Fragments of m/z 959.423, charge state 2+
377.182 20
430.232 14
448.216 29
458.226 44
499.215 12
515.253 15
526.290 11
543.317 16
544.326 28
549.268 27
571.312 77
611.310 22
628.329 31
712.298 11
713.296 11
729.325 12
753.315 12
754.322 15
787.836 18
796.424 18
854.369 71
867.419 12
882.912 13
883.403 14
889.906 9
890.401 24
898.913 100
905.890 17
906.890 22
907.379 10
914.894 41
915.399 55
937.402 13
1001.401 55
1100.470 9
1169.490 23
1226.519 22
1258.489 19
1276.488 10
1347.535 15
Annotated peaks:
* 377.18 = y3 +DSR
* 448.22 = y4 +A
* 549.27 = y5 +T
* 753.32 = y7 +GM(ox)
* 854.37 = y8 +T
* 1347.54 = y12
* 787.84 = y14^2 +NI
* 458.23 = b4
* 571.31 = b5 +I
* 628.33 = b6 +G
* 1226.52 = y11-CH4SO
* 611.31 = b6-NH3
* 430.23 = a4
* 543.32 = a5
Candidates, best first: {"ITENIGC(pam)VM(diox)TGM(ox)TADSR": 0.90}
PTMs: propionamide on C7, dioxidation on M9 and oxidation on M12
Matched intensity: 42%
Bond coverage: 9 of 16
Source protein: Proteasome subunit alpha type-6 (PSMA6, P60900)
Measured neutral mass: 1916.831 Da
Residues the ladder does not order: I1-E3, C7-M9, G11-M12, D15-R17

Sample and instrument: The sample under study is from Homo sapiens. Digested with trypsin. Instrument = timsTOF Pro.